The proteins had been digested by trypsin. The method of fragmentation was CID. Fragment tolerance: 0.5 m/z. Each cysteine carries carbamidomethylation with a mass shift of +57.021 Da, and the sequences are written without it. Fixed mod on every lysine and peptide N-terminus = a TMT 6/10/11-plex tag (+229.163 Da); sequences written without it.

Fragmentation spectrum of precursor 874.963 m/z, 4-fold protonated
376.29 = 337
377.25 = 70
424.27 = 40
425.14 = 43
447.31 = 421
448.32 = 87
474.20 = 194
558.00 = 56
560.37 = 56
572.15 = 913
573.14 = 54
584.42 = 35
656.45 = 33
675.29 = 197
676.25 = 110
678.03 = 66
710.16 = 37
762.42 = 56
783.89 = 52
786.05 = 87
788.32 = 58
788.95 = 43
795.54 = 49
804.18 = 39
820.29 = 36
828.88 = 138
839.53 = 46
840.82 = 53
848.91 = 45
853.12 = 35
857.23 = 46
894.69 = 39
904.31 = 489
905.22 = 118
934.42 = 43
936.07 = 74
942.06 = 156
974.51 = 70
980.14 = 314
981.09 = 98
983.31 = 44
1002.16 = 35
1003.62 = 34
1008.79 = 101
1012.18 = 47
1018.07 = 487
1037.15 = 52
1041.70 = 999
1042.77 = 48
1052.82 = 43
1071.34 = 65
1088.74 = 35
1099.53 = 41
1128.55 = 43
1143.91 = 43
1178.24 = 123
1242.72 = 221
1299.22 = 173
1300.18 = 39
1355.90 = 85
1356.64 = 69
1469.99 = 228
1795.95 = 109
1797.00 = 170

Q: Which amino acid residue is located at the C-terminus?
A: Lysine, symbol K.

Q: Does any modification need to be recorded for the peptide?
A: No, there is none to report.

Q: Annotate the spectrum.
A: y1 +K at 376.29, y2 +A at 447.31, y3 +I at 560.37, y4 +D at 675.29, y5 +L at 788.32, y9 at 1242.72, y10 +N at 1356.64, y13++ +NYA at 853.12, y20++ at 1178.24, b5++ at 424.27, b6++ +V at 474.20, b8++ or y8++ at 572.15, y1 isotope at 377.25, y2 isotope at 448.32, y4 isotope at 676.25

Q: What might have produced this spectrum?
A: MADHYVPVPGGPNNNNYANVELILDIAK
Match probability: 0.99

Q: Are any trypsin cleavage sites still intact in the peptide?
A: There are none.